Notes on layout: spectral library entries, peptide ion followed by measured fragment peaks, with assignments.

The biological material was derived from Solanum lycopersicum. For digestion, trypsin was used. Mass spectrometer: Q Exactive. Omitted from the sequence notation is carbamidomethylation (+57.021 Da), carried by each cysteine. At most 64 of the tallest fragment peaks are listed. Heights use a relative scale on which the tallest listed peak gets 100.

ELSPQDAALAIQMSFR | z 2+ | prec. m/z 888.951
115.09 11
120.08 8 Imm-F
129.10 19
136.08 9
147.11 6
157.10 8 internal SP-CO
159.08 5
159.09 18
173.13 5 internal LS-CO
175.12 16 y1+
183.15 8
185.09 6 internal SP
198.12 8 internal PQ-CO
201.12 6 internal LS
211.14 6
215.14 20 a2+
225.58 5
226.12 29 internal PQ
243.13 18 b2+
312.16 8 b3-H2O+
316.13 5
322.19 5 y2+
341.15 56 internal PQD
359.03 6
409.22 7 y3+
412.18 22 internal PQDA
428.18 7 internal SPQD
483.22 9 internal PQDAA
540.26 9 y4+
570.26 5
596.31 8
651.28 6
652.30 6 b6-H2O+
667.34 6 y12-NH3++
668.32 42 y5+
716.36 7
724.37 43 y13++
764.36 9
781.40 46 y6+
852.44 100 y7+
965.52 71 y8+
1015.55 6
1036.56 78 y9+
1107.60 49 y10+
1163.56 18
1222.62 60 y11+
1262.63 7
1276.66 7
1350.69 24 y12+
1391.66 6
1447.74 43 y13+
1534.77 15 y14+
Certainty: high

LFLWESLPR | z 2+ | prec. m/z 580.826
112.09 2 Imm-R-NH3
115.09 2
120.08 61 Imm-F
129.10 2
136.08 17
141.10 11
143.12 2
159.09 18 Imm-W
170.06 2
175.12 18 y1+
187.09 2
199.18 2
207.11 6
212.14 1
214.15 3
227.17 2
233.16 88 a2+
235.11 2
242.15 3
249.16 3
255.15 24 y2-NH3+
261.16 58 b2+
261.19 2
272.17 25 y2+
300.17 10 internal LW
316.13 2 internal WE
319.14 2
326.24 2
338.21 2
348.19 3
355.23 3
374.24 3 b3+
385.26 6 y3+
385.70 7 y6-NH3++
394.21 2 y6++
437.27 2
450.18 6
454.30 6
472.29 42 y4+
498.23 2
549.37 2
560.34 2
567.39 3
576.28 2 internal FLWE
583.32 6 y5-H2O+
597.25 3
601.33 64 y5+
654.26 12
712.44 2
730.45 6
751.29 9
768.31 23
769.30 11
787.26 3
787.41 100 y6+
867.38 6
882.49 2 y7-H2O+
900.49 81 y7+
938.42 2
1047.55 14
Certainty: high

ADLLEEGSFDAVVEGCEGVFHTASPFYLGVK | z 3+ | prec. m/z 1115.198
110.07 13 Imm-H
120.08 10 Imm-F
129.10 9 y1-H2O+
147.11 8 y1+
187.07 15 b2+
199.18 8
215.14 8 internal LE-CO
226.87 27
243.13 14 internal LE
272.16 9 a3+
300.15 100 b3+
303.20 17 y3+
316.11 9 internal EEG
416.29 10 y4+
542.28 12 b5+
551.25 10
601.34 12
714.42 11
718.26 9
823.47 18 y7+
910.50 16 y8+
935.45 26
943.16 12
1049.02 17 y19++
1049.51 44
1082.58 14 y10+
1098.55 12 y20++
1178.16 10
1192.07 15
1209.64 13
1212.89 15
1219.64 30 y11+
1220.62 14
1256.65 14
1265.62 13
1273.02 13
1309.13 15
1337.16 12 y25++
1337.65 36
1338.13 13
1343.70 11
1366.72 18 y12+
1402.14 12
1402.69 16
1467.18 15
1467.70 14
1869.87 13
1997.96 12 y18+
2099.01 11
Certainty: high

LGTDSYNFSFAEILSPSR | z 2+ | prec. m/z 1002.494
120.08 69 Imm-F
129.10 18
136.08 31 Imm-Y
147.11 17
169.13 16
171.11 19 b2+
173.13 17 internal LS-CO
175.12 32 y1+
183.15 16
197.13 27
201.12 28 internal LS
225.81 23
226.12 18
228.13 25
242.11 19
242.15 18
256.13 15
261.16 16
284.13 19
328.11 19
332.16 19
343.24 20
359.20 60 y3+
385.19 16
403.20 24
446.24 31 y4+
472.28 20
543.32 21
559.32 22 y5+
622.29 25
682.30 29
712.32 28
800.43 62
801.44 63 y7+
872.49 60 y8+
922.48 21
1009.46 33
1019.55 25 y9+
1036.51 23
1106.58 93 y10+
1124.49 30
1125.50 23
1134.57 26
1206.62 68
1253.66 87 y11+
1254.63 30
1310.57 25
1311.60 24
1317.67 42
1330.68 100
1367.70 80 y12+
1368.72 33
1374.68 57
1375.65 24
1530.76 33 y13+
1617.82 55
Certainty: high

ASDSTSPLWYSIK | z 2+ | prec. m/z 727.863
120.08 18
129.10 29 y1-H2O+
130.09 6 y1-NH3+
131.08 28 a2+
136.08 20 Imm-Y
141.07 16 b2-H2O+
147.11 31 y1+
157.06 4
159.08 38 b2+
159.09 16 Imm-W
171.08 15
175.07 8 internal SD-CO
175.12 6
183.15 5 internal PL-CO
203.07 22 internal SD
211.15 8 internal PL
213.16 5
225.82 5
256.09 28 b3-H2O+
268.09 7
272.09 5 internal SDS-H2O
274.10 23 b3+
286.10 5
290.10 9 internal SDS
343.12 7 b4-H2O+
347.23 29 y3+
350.15 5 internal WY
355.13 5
361.14 8 b4+
373.14 5
397.23 17 internal PLW
426.16 5
437.18 5 internal WYS
442.16 5
453.76 5 y7++
484.25 6
510.29 44 y4+
560.29 9 internal PLWY
629.31 6
647.32 9 internal PLWYS
648.31 6
696.37 34 y5+
809.46 7 y6+
906.51 100 y7+
970.54 6
993.54 45 y8+
1094.59 25 y9+
1181.61 8 y10+
1296.65 9 y11+
Certainty: high

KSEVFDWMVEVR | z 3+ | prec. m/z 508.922
120.08 100 Imm-F
129.10 42
130.07 17
130.09 12
143.08 8
147.11 28
158.09 13 y1-NH3+
159.08 13
159.09 86 Imm-W
169.13 12
173.13 29
175.12 56 y1+
187.14 13
199.18 17
201.12 15 internal EV-CO
215.14 11
227.18 8
229.12 9 internal EV
233.16 17
257.16 10 y2-NH3+
260.12 8
260.20 8
261.16 9
274.19 57 y2+
327.20 9
369.22 25
403.23 58 y3+
444.24 11 b4+
491.31 10
502.30 96 y4+
577.36 14
633.34 43 y5+
706.34 36 b6+
758.48 17
781.44 11
828.42 14
892.42 10 b7+
905.54 13
919.52 11
920.50 10
929.51 32
Certainty: high